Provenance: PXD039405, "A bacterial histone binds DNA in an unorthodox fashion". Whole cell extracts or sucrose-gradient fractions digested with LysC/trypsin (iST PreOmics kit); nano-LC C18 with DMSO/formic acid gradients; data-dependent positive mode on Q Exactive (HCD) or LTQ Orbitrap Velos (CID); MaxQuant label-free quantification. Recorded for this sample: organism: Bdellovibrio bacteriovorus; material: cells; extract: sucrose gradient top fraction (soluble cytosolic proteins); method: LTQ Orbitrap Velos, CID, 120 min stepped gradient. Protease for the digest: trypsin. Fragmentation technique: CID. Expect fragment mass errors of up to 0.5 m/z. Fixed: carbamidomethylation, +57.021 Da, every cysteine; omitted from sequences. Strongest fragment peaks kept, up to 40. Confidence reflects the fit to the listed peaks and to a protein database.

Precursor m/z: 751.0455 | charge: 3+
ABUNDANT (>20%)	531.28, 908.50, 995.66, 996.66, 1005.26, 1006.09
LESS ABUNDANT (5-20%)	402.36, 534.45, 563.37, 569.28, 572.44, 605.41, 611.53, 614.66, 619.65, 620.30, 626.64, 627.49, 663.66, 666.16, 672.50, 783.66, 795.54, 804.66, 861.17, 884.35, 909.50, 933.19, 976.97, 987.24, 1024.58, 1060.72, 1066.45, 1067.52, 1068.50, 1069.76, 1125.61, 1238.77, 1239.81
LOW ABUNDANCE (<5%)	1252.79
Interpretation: IEGSGNKPTN[Deamidated]GSLSYTLENLR
Confidence: highly likely, 90%
Next best: IEGSGN[Deamidated]KPTNGSLSYTLENLR - less likely, 5%
Mods: deamidation on N10; Molecular formula: C95H155N27O36; Precursor mass error: +0.8 ppm; Intensity explained: 72%; Backbone bonds with an ion: 12 of 20; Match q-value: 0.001; Precursor neutral mass: 2250.115 Da; Order not fixed by the main ion series: G5-T9, G11-S12, Y15-T16, N19-R21
Peak annotations, assuming the first: 402.36 = y3+, 531.28 = y4+, 908.50 = y7+, 995.66 = y8+, 1252.79 = y11+, 933.19 = y17++, 976.97 = y18++, 1005.26 = y19++, 1069.76 = y20++, 884.35 = b9+, 572.44 = b12++, 672.50 = b14++, 804.66 = b16++, 861.17 = b17++, 1060.72 = y20-H2O++, 1125.61 = b12-H2O+, 563.37 = b12-H2O++, 1238.77 = b13-H2O+, 663.66 = b14-H2O++, 795.54 = b16-H2O++, 783.66 = y14++ or b8+, 909.50 = y7+ isotope, 996.66 = y8+ isotope, 1239.81 = b13-H2O+ isotope